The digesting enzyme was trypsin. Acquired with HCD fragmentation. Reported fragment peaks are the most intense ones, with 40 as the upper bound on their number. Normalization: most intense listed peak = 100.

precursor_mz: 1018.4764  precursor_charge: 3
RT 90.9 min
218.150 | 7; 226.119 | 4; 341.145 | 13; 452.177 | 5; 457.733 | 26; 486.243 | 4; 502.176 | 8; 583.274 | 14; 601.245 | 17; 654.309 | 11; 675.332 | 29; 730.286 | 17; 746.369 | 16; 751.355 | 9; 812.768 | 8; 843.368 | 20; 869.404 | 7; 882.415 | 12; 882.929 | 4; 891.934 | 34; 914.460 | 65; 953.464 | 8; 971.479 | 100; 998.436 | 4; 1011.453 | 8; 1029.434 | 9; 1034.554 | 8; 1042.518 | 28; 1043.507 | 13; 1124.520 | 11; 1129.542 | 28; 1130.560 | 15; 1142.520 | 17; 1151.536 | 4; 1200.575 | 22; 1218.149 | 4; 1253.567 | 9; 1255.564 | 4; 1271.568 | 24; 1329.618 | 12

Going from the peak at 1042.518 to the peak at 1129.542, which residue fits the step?
Taking the difference yields 87.024, in agreement with serine (S), residue mass 87.032.

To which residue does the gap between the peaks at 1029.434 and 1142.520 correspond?
The step is 113.086; leucine or isoleucine (L/I) has residue mass 113.084 and matches it.

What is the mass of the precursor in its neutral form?
3052.407 Da. Working: subtract the proton mass 1.00728 from the m/z, then multiply by 3.

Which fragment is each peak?
218.15 y2 | 675.33 y7 | 746.37 y8 | 914.46 y10 | 457.73 y10^2 | 971.48 y11 | 486.24 y11^2 | 1042.52 y12 | 1129.54 y13 | 1200.58 y14 | 1329.62 y15 | 891.93 y19^2 | 502.18 b5 | 601.25 b6 | 730.29 b7 | 843.37 b8 | 1029.43 b10 | 1142.52 b11 | 1271.57 b12 | 953.46 y11-H2O | 882.93 y19-H2O^2 | 1124.52 b11-H2O | 1253.57 b12-H2O | 226.12 internal PQ | 341.15 internal PQD | 583.27 internal PQDLE | 654.31 internal PQDLEA

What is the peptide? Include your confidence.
{"GADEEVELEGLEPQDLEASAGPAAGAAEEAK": "very strong"}